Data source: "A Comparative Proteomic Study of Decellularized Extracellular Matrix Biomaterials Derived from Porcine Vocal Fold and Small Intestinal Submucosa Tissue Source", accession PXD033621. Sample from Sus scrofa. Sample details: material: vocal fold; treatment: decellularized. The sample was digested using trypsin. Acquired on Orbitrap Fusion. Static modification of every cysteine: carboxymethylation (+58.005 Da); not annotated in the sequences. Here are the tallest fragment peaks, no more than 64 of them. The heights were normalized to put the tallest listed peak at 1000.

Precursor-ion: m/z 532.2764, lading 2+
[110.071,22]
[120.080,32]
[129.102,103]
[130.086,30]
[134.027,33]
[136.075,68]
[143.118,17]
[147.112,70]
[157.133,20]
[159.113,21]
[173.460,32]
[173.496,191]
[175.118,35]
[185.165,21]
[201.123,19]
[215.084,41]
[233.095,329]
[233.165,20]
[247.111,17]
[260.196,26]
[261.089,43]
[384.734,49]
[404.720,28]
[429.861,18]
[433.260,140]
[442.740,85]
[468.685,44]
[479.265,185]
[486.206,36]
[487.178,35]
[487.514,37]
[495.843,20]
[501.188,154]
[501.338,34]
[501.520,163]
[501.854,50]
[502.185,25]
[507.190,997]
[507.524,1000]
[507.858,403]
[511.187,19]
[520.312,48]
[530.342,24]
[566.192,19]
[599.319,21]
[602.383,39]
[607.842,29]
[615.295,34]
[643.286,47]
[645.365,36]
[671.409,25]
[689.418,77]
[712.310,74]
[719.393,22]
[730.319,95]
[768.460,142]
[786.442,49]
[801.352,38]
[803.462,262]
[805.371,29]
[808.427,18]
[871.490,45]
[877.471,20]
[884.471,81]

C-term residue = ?
It is lysine (K).

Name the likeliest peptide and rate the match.
* CVNSTLQIK | very strong

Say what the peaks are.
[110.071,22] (?)
[120.080,32] (?)
[129.102,103] (y1-H2O+)
[130.086,30] (y1-NH3+)
[134.027,33] (a1+)
[136.075,68] (?)
[143.118,17] (?)
[147.112,70] (y1+)
[157.133,20] (?)
[159.113,21] (?)
[173.460,32] (?)
[173.496,191] (?)
[175.118,35] (?)
[185.165,21] (?)
[201.123,19] (?)
[215.084,41] (?)
[233.095,329] (a2+)
[233.165,20] (?)
[247.111,17] (?)
[260.196,26] (y2+)
[261.089,43] (b2+)
[384.734,49] (?)
[404.720,28] (?)
[429.861,18] (?)
[433.260,140] (?)
[442.740,85] (?)
[468.685,44] (?)
[479.265,185] (?)
[486.206,36] (?)
[487.178,35] (?)
[487.514,37] (?)
[495.843,20] (?)
[501.188,154] (?)
[501.338,34] (y4+)
[501.520,163] (?)
[501.854,50] (?)
[502.185,25] (?)
[507.190,997] (?)
[507.524,1000] (?)
[507.858,403] (?)
[511.187,19] (?)
[520.312,48] (?)
[530.342,24] (?)
[566.192,19] (?)
[599.319,21] (?)
[602.383,39] (y5+)
[607.842,29] (?)
[615.295,34] (?)
[643.286,47] (?)
[645.365,36] (?)
[671.409,25] (y6-H2O+)
[689.418,77] (y6+)
[712.310,74] (?)
[719.393,22] (?)
[730.319,95] (?)
[768.460,142] (?)
[786.442,49] (y7-NH3+)
[801.352,38] (?)
[803.462,262] (y7+)
[805.371,29] (?)
[808.427,18] (?)
[871.490,45] (?)
[877.471,20] (?)
[884.471,81] (?)